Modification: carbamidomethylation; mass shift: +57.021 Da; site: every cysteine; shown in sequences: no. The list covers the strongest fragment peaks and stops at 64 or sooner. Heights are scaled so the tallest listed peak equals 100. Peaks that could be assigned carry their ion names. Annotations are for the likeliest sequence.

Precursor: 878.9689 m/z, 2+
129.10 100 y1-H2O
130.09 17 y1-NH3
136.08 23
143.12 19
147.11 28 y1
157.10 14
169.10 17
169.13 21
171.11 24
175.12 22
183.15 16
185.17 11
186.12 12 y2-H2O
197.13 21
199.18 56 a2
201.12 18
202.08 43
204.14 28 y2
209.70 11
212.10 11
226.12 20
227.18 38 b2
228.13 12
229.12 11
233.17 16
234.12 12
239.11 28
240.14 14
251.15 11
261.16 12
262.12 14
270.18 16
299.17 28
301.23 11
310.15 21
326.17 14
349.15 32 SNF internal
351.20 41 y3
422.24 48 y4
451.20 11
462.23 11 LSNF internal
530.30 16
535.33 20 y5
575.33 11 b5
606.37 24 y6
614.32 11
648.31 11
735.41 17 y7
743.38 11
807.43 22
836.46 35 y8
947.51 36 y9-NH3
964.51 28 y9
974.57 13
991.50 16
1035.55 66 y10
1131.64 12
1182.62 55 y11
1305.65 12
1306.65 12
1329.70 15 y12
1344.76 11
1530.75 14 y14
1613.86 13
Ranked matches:
#1 LLSNFFAQTEALAFGK (confidence 99%)
Formula: C83H125N19O23; Calculated monoisotopic mass: 1755.9196 Da; Matched intensity: 52%; Bond coverage: 13 of 15; Neutral mass: 1755.923 Da

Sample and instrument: Enzyme used for proteolysis: trypsin. Acquisition details: instrument Q Exactive HF, fragmentation HCD.